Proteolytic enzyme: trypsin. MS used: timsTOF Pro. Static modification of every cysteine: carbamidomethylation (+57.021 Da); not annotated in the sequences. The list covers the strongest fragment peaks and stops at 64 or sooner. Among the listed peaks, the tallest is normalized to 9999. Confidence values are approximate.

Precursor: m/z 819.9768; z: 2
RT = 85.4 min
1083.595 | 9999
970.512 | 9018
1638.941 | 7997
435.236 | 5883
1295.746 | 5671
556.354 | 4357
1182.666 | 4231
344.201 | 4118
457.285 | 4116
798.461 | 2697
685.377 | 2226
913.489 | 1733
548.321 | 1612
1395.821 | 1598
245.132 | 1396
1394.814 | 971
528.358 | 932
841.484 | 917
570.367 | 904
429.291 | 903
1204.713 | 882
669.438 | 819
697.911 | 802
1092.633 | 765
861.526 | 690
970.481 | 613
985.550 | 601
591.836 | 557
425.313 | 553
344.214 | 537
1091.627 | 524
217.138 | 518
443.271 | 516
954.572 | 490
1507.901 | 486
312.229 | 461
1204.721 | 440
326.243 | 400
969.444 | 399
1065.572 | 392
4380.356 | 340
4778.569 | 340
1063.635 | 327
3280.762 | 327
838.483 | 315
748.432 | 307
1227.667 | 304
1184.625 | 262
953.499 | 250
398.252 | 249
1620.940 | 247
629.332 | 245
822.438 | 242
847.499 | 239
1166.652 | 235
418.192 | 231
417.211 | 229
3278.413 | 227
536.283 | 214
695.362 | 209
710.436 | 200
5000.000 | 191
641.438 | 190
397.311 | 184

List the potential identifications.
MLVLVLGDLHIPYR - 0.99

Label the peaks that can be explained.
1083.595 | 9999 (y9)
970.512 | 9018 (y8)
1638.941 | 7997 (precursor)
435.236 | 5883 (y3)
1295.746 | 5671 (y11)
556.354 | 4357 (b5)
1182.666 | 4231 (y10)
344.201 | 4118 (b3)
457.285 | 4116 (b4)
798.461 | 2697 (y6)
685.377 | 2226 (y5)
913.489 | 1733 (y7)
548.321 | 1612 (y4)
1395.821 | 1598 (y12 isotope)
245.132 | 1396 (b2)
1394.814 | 971 (y12)
528.358 | 932 (a5)
841.484 | 917 (b8)
570.367 | 904 (unknown)
429.291 | 903 (a4)
1204.713 | 882 (b11)
669.438 | 819 (b6)
697.911 | 802 (y12++)
1092.633 | 765 (unknown)
861.526 | 690 (unknown)
970.481 | 613 (unknown)
985.550 | 601 (unknown)
591.836 | 557 (y10++)
425.313 | 553 (internal LVLV)
344.214 | 537 (unknown)
1091.627 | 524 (b10)
217.138 | 518 (a2)
443.271 | 516 (unknown)
954.572 | 490 (b9)
1507.901 | 486 (y13)
312.229 | 461 (internal VLV)
1204.721 | 440 (unknown)
326.243 | 400 (internal LVL)
969.444 | 399 (unknown)
1065.572 | 392 (unknown)
4380.356 | 340 (unknown)
4778.569 | 340 (unknown)
1063.635 | 327 (a10)
3280.762 | 327 (unknown)
838.483 | 315 (unknown)
748.432 | 307 (unknown)
1227.667 | 304 (unknown)
1184.625 | 262 (unknown)
953.499 | 250 (unknown)
398.252 | 249 (unknown)
1620.940 | 247 (unknown)
629.332 | 245 (unknown)
822.438 | 242 (unknown)
847.499 | 239 (unknown)
1166.652 | 235 (unknown)
418.192 | 231 (unknown)
417.211 | 229 (unknown)
3278.413 | 227 (unknown)
536.283 | 214 (unknown)
695.362 | 209 (unknown)
710.436 | 200 (unknown)
5000.000 | 191 (unknown)
641.438 | 190 (a6)
397.311 | 184 (unknown)

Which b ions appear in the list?
b2, b3, b4, b5, b6, b8, b9, b10 and b11.

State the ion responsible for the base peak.
The ion y9 gives the peak at m/z 1083.595; it corresponds to the last 9 residues (LGDLHIPYR), charge 1+.